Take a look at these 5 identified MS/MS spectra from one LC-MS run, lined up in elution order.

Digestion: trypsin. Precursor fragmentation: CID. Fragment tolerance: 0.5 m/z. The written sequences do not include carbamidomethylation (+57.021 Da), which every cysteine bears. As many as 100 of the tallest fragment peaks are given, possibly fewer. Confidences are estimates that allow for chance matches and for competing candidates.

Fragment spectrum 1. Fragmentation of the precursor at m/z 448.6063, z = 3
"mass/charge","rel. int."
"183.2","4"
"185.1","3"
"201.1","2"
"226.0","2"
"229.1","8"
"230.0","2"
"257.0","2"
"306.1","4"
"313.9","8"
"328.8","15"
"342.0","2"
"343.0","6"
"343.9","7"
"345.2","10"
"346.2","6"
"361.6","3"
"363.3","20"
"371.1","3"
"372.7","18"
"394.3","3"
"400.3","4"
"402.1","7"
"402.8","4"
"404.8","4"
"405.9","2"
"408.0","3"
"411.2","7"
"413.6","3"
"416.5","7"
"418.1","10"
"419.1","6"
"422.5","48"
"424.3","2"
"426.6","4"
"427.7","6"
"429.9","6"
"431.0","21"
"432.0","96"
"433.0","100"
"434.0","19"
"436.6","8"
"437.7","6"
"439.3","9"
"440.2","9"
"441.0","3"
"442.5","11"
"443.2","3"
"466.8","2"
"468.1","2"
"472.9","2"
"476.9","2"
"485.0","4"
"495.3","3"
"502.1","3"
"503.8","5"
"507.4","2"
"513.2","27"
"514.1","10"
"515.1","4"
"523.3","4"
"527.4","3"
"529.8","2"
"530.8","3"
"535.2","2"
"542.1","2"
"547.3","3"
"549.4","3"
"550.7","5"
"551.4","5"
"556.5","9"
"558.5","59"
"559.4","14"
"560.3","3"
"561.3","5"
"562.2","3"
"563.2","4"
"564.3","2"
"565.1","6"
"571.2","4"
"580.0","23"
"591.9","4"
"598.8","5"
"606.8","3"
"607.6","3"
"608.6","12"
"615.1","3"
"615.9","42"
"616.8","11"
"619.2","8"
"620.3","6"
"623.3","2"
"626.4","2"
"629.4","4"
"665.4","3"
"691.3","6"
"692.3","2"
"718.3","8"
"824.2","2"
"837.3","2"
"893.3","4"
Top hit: LDFKDVLLRPK 0.95
Molecular formula: C63H106N16O16; Calculated monoisotopic mass: 1342.7973 Da
Identified fragments: b2 at 229.1, y6++ at 363.3, y9+++ at 372.7, y3 at 400.3, prec-H2O+++ at 442.5, y4 at 513.2, y4 M+1 at 514.1, y9++ at 558.5, y10++ at 615.9, b5 at 619.2, y5 at 626.4, b6 at 718.3

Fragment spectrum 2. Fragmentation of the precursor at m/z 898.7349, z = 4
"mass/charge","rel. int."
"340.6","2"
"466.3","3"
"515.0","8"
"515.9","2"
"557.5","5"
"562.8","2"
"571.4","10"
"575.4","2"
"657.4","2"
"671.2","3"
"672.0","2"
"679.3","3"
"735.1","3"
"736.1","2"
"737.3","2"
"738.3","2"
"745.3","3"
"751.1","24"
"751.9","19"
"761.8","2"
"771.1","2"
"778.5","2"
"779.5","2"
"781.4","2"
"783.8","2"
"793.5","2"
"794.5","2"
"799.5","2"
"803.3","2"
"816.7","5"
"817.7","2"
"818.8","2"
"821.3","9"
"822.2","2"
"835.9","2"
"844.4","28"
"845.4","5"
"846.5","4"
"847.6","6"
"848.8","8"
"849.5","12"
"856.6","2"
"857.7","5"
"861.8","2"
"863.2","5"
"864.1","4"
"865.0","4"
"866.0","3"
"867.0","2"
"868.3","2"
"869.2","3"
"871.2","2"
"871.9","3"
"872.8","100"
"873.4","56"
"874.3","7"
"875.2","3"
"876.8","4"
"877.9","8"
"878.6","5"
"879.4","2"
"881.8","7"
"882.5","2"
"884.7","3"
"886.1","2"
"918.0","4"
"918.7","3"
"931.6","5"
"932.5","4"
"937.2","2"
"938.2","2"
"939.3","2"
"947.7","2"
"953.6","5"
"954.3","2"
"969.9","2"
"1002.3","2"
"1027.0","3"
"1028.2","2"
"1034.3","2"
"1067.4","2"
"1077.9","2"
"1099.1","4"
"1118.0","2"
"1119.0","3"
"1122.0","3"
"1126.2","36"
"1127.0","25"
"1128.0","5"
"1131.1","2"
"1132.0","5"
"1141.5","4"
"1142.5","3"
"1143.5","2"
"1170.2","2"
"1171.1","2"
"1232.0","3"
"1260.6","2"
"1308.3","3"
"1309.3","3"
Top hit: LSPPPPPPPPPGPLPTFAPVINAEPQRPLEQESK 0.90
Molecular formula: C167H259N41O47; Calculated monoisotopic mass: 3590.9137 Da
Identified fragments: b6-H2O at 571.4, y20+++ at 751.1, y22+++ at 821.3, b17++ at 844.4, y24+++ at 872.8, y17++ at 953.6, y18++ at 1027.0, y20++ at 1126.2, y24++ at 1308.3

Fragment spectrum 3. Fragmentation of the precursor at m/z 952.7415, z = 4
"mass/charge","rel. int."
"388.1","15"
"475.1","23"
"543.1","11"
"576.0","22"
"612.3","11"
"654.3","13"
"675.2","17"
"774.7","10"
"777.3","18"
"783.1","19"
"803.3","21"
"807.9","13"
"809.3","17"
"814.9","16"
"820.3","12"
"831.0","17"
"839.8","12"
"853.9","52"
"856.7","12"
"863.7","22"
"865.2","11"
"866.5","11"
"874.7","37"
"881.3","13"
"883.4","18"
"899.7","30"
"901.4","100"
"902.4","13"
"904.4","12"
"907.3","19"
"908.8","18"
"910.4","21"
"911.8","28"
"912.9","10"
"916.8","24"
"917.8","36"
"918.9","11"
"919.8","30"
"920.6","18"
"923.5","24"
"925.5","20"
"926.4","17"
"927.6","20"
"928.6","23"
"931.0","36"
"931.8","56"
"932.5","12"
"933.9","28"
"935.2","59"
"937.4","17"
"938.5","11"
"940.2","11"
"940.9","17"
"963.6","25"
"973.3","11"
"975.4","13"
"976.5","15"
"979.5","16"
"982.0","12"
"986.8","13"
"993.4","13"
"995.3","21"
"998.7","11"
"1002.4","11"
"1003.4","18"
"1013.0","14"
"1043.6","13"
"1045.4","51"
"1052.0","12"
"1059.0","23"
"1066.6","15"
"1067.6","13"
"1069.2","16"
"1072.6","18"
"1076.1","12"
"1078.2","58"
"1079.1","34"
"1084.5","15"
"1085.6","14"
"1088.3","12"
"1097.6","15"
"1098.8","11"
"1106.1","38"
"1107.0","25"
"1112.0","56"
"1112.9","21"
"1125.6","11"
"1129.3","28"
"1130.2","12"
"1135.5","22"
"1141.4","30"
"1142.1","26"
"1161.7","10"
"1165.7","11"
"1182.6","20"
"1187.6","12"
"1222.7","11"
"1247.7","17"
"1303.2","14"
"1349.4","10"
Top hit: RAPSVANIGSHCDLSLKIPEISIQDMTAQVTSPSGK 0.99
Molecular formula: C161H271N47O55S2; Calculated monoisotopic mass: 3806.9295 Da
Identified fragments: y4 at 388.1, y5 at 475.1, y8 at 803.3, y24+++ at 853.9, b9 at 866.5, y9 at 874.7, y10 at 975.4, b29+++ at 1045.4, b30+++ at 1078.2, b31+++ at 1112.0, y22++ at 1165.7

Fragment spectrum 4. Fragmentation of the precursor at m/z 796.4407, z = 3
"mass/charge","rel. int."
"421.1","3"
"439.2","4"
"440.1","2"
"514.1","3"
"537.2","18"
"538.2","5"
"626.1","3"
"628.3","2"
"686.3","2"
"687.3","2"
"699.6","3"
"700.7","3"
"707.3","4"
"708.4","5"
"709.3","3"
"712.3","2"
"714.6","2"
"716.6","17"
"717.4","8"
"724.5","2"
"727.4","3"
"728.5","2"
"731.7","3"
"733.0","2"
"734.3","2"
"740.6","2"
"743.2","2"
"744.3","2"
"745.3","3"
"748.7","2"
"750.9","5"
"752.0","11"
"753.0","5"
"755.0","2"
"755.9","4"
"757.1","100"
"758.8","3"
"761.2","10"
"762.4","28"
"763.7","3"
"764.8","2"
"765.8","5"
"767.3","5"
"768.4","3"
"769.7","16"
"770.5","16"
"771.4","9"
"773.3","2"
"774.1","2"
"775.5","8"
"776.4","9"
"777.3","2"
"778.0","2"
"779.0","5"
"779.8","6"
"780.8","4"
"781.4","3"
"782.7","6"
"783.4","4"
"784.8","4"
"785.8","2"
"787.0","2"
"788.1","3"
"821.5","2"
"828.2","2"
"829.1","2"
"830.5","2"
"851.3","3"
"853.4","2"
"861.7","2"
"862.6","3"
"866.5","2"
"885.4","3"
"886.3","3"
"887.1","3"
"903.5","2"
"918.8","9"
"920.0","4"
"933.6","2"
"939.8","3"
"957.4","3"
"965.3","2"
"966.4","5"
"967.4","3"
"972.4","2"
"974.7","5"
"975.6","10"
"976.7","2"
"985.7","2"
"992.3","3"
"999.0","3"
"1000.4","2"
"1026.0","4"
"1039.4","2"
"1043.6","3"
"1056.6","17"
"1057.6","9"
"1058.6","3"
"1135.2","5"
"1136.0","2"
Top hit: GTIPIKYPPVTTFSGYLLYRT 0.85; else another sequence or form 0.15
Molecular formula: C115H175N25O30; Calculated monoisotopic mass: 2386.2937 Da
Identified fragments: y3 at 439.2, b14++ at 752.0, b20+++ at 757.1, y7 at 885.4, b17++ at 918.8, y8 at 972.4, b19++ at 1056.6

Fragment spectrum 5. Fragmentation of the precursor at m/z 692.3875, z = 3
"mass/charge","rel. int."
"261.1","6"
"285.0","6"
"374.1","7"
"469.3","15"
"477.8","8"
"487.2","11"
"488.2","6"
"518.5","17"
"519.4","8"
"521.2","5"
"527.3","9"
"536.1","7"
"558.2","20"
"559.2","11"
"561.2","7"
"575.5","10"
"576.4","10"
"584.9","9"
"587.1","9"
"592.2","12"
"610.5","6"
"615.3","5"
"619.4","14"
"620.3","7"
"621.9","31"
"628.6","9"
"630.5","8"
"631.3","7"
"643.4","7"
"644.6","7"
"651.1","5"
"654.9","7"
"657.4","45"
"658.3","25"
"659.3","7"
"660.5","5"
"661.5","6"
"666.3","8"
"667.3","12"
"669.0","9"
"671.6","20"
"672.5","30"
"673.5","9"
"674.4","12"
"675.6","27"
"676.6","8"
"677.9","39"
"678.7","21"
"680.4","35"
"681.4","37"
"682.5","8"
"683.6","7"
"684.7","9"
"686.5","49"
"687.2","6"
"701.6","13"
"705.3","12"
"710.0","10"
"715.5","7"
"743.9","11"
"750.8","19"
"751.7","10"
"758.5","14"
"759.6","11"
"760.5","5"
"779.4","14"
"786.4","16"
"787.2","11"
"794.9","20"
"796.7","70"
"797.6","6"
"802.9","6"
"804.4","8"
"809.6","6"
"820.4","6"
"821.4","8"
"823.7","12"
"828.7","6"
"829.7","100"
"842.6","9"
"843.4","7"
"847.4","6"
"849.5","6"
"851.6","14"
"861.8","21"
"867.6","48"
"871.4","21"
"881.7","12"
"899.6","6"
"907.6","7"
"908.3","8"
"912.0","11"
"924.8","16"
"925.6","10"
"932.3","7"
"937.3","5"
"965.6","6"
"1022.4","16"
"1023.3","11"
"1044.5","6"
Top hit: QVETIRNLVDSYVAIINK 0.99
Molecular formula: C92H155N25O29; Calculated monoisotopic mass: 2074.1423 Da
Identified fragments: y2 at 261.1, y3 at 374.1, b8++ at 477.8, y4 at 487.2, b9++ at 527.3, y5 at 558.2, y10++ at 561.2, b10++ at 584.9, b11-H2O++ at 619.4, b11++ at 628.6, y6 at 657.4, y6 M+1 at 658.3, prec-H2O+++ at 686.5, b12++ at 710.0, b14++ at 794.9, y14++ at 809.6, y7 at 820.4, y8 at 907.6, y16++ at 924.8, y9 at 1022.4, y9 M+1 at 1023.3